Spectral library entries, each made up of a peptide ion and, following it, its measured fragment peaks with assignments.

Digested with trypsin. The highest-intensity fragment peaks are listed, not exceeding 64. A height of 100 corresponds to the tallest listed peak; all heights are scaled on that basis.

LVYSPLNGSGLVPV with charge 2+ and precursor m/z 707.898
215.132	98	?
242.140	15	?
243.147	13	?
280.157	12	?
297.189	13	?
325.187	25	?
332.190	12	?
362.171	12	?
382.205	16	internal-PLNG
403.211	12	?
434.197	17	?
451.228	12	?
463.248	49	b4
510.250	19	?
525.262	32	?
542.289	26	b5-18
544.284	12	?
559.255	14	?
560.300	13	b5
594.316	11	?
598.385	14	?
611.347	17	?
622.309	36	?
625.817	16	?
627.379	18	?
639.339	40	?
639.359	19	?
644.341	11	?
662.651	14	?
672.343	32	?
673.385	38	b6
674.313	11	?
685.366	12	?
691.329	28	?
694.386	12	?
721.383	23	?
726.379	31	?
728.365	11	?
738.409	100	?
753.430	13	?
776.352	18	?
778.366	13	?
787.427	17	b7
800.402	21	?
803.339	19	?
825.441	52	?
828.420	11	?
834.456	16	?
844.445	21	b8
851.507	17	?
861.444	23	?
889.429	21	?
894.008	12	?
931.481	12	b9
970.485	32	b10-18
987.455	11	?
988.455	20	?
988.505	77	b10
1073.574	12	?
1083.573	35	b11-18
1084.553	25	b11-17
1101.602	26	b11
1102.676	12	?
1200.664	23	b12
How sure: 99%

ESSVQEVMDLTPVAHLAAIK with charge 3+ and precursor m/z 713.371
229.116	4	internal-EV
231.093	4	?
250.076	4	?
258.099	6	?
268.085	4	?
286.099	8	b3-18
304.111	12	b3
340.144	5	?
357.174	11	internal-VQE
360.153	5	?
367.156	8	?
368.165	4	?
375.183	5	a4
385.166	9	b4-18
402.269	4	y4
403.177	6	b4
457.177	4	?
461.199	5	?
506.263	4	?
510.806	7	y10^2
511.312	7	y10^2 isotope
513.227	10	b5-18
515.341	4	?
515.355	4	y5
516.355	4	?
531.230	5	b5
532.243	5	?
568.300	4	?
586.222	4	?
601.777	4	?
603.242	11	?
624.867	13	y12^2
624.905	4	?
642.268	22	b6-18
652.416	7	y6
660.379	11	?
679.373	8	?
690.383	14	y13^2
701.705	5	?
707.364	5	parent-18^3
716.323	4	?
723.443	9	y7
739.915	25	y14^2
741.336	4	b7-18
759.350	6	b7
773.460	9	?
774.387	4	?
795.428	6	y15-18^2
795.931	10	y15-17^2
804.444	12	y15^2
822.519	9	y8
874.519	5	?
919.562	100	y9
1020.611	21	y10
1380.770	26	?
1479.835	45	?
1607.880	25	y15
1717.918	41	y16-18
1735.929	75	y16
1834.997	9	y17
1904.012	8	y18-18
1922.044	6	y18
2056.842	7	?
2138.100	27	parent
How sure: 99%

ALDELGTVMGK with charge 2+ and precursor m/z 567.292
231.112	4	internal-VM
241.147	4	?
245.073	17	internal-DE
296.155	4	?
299.166	3	?
300.150	14	b3
312.147	9	?
335.171	33	y3
337.166	4	?
342.206	3	?
344.135	3	?
358.157	17	internal-LDE
358.166	14	?
358.698	5	?
368.211	3	?
374.132	5	?
386.149	5	?
391.154	3	?
401.196	9	?
402.207	4	?
415.181	6	internal-DELG
429.189	15	b4
434.236	14	y4
436.143	3	?
436.656	4	?
453.740	4	?
457.255	4	?
488.231	3	?
498.218	5	?
498.257	3	?
499.192	3	?
500.266	3	?
513.247	3	?
514.278	4	?
516.229	6	?
535.287	6	y5
542.278	3	b5
556.325	3	?
558.791	3	?
570.252	4	?
574.296	9	y6-18
581.274	3	?
592.305	100	y6
597.276	7	?
615.287	7	?
616.304	3	?
616.333	3	?
633.258	3	?
705.390	57	y7
706.415	5	?
782.407	3	?
799.413	4	b8
816.428	3	y8-18
820.464	3	?
834.434	22	y8
880.410	4	?
892.516	3	?
931.456	3	y9-18
932.454	4	?
947.132	3	?
948.821	4	?
949.466	52	y9
950.501	10	?
1133.633	30	?
How sure: 99%

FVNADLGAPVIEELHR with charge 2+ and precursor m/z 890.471
226.115	1	?
301.107	1	?
316.158	2	?
346.158	2	?
360.158	1	?
361.181	11	b3
375.152	2	?
389.260	1	?
404.218	2	?
404.238	2	?
415.193	3	b4-17
425.259	2	y3
428.207	2	?
432.219	5	b4
437.183	1	?
475.248	3	?
477.257	1	?
488.287	1	?
497.271	2	?
502.225	1	?
514.253	1	?
516.242	2	?
542.247	4	?
546.287	1	?
547.249	8	b5
554.300	3	y4
585.217	2	?
603.309	2	?
615.311	2	?
632.335	2	a6
642.322	3	b6-18
644.304	3	?
660.334	5	b6
666.352	1	y12-17^2
670.870	1	?
671.325	2	?
679.337	2	?
682.377	1	?
683.348	3	y5
684.343	2	?
689.316	3	?
699.337	2	b7-18
701.329	2	?
702.356	1	?
711.374	2	?
717.360	6	b7
718.349	2	?
739.371	1	?
771.355	2	b8-17
788.390	11	b8
796.421	2	y6
796.444	2	?
817.434	2	?
822.418	2	?
881.472	2	parent-18^2
901.365	1	?
922.965	1	?
986.511	2	?
992.554	8	y8
1063.584	9	y9
1120.617	6	y10
1330.705	1	y12-18
1533.785	15	y14
1779.929	100	parent
How sure: 99%